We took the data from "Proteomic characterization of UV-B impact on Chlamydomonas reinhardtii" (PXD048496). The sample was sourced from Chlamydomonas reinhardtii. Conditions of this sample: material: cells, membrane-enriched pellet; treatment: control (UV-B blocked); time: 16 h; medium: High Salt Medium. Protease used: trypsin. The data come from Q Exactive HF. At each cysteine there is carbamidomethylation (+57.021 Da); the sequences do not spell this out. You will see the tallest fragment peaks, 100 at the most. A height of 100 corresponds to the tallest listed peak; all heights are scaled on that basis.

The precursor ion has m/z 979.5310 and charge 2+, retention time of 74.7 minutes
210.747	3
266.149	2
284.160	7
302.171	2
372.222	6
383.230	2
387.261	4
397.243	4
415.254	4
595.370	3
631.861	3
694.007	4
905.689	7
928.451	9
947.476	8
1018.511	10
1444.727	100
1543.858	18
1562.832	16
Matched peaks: 372.222 = y4 | 947.476 = y9 | 1018.511 = y10 +A | 1444.727 = y14 | 302.171 = b3 +LST | 415.254 = b4 +I | 284.160 = b3-H2O | 397.243 = b4-H2O | 387.261 = a4
Proposed peptide: LSTIVPDTLAMETLTPGAK 90%
Mods: none
Theoretical neutral mass: 1957.0442 Da
Matched intensity: 69%
Bonds covered: 6 of 18
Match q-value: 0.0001
Source protein: Uncharacterized protein (CHLRE_14g630847v5, A8IUU3)
Measured neutral mass: 1957.047 Da